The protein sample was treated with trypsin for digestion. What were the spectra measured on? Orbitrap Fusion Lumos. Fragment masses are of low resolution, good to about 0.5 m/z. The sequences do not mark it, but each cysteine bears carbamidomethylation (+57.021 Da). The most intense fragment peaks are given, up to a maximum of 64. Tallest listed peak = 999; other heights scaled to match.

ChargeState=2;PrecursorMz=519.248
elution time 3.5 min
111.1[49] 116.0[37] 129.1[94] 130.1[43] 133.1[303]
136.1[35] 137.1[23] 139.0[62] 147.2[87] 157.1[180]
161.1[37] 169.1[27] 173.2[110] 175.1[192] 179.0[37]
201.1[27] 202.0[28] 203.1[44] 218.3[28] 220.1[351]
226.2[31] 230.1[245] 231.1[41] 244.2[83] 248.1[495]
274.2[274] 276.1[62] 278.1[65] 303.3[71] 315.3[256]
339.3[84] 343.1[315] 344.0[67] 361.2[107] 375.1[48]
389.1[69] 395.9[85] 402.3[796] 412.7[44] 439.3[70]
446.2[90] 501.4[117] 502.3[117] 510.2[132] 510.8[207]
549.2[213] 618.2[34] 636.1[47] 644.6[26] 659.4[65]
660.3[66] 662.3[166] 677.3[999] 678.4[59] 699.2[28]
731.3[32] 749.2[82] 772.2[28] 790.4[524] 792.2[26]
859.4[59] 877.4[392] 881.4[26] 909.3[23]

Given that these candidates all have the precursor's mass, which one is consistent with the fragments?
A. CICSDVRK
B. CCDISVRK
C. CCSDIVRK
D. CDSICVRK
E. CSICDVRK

E: CSICDVRK.

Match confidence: very high
Assignments: y5 at 677.3, y3 at 402.3, y6 at 790.4, b2 at 248.1, y7 at 877.4, a2 at 220.1, b3-H2O at 343.1, a1 at 133.1, b2-H2O at 230.1, precursor-H2O++ at 510.2, b3 at 361.2, y1-H2O at 129.1, b7++ at 446.2, y1 at 147.2, y6++ at 395.9, y5++ at 339.3, y2 at 303.3, y7++ at 439.3, y5-NH3 at 660.3, y5-H2O at 659.4, y5 isotope at 678.4, y7-H2O at 859.4, b5 at 636.1, b5-H2O at 618.2